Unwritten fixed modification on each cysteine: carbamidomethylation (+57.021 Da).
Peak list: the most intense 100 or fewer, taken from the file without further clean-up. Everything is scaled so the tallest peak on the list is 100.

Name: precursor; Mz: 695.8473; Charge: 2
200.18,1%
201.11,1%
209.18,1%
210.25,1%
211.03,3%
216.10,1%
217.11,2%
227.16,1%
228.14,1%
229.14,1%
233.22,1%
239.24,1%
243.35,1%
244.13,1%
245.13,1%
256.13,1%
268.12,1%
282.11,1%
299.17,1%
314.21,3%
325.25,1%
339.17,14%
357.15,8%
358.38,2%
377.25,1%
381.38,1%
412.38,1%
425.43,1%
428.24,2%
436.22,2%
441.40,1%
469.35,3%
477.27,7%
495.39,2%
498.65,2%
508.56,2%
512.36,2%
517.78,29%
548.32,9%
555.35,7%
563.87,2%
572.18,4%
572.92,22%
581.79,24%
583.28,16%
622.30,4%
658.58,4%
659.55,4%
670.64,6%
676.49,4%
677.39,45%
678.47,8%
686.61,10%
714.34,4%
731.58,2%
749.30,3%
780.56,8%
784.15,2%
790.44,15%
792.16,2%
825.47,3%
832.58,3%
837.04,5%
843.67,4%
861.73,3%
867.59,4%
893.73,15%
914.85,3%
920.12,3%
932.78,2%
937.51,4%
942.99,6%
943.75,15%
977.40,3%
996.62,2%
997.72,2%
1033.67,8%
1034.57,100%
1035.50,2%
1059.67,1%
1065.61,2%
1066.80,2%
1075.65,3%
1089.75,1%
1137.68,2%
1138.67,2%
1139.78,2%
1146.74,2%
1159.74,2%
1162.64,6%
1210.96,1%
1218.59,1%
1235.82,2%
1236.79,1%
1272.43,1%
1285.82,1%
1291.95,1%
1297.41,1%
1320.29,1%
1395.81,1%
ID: EVQPFIEAYER[Label:13C(6)15N(4)] (confidence 0.99)
Chemical formula: C57[13C]6H93N11[15N]4O20
Explained intensity: 61%
Protein: Membrane protein insertase YidC (yidC, A6QIT4)
Position in protein: 258-268
Species: Staphylococcus aureus
Measured neutral mass: 1389.680 Da
Peak annotations: 314.21 y2, 339.17 b3-H2O, 357.15 b3, 469.35 y7²⁺, 477.27 y3, 517.78 y8²⁺, 548.32 y4, 572.92 y9-H2O²⁺, 581.79 y9²⁺, 583.28 b5-H2O, 677.39 y5, 678.47 y5 isotope, 714.34 b6, 790.44 y6, 825.47 b7-H2O, 937.51 y7, 1034.57 y8, 1035.50 y8 isotope, 1162.64 y9

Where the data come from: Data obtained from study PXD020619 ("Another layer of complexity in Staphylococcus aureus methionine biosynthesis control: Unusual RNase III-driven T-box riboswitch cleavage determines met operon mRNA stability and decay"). Source species: Staphylococcus aureus subsp. aureus str. Newman. The sample: strain: Newman; material: cells; medium: chemically defined medium without methionine; treatment: methionine addition after methionine deprivation; dose: 10 mM methionine. Digestion protease: trypsin. Expect fragment mass errors of up to 0.5 m/z.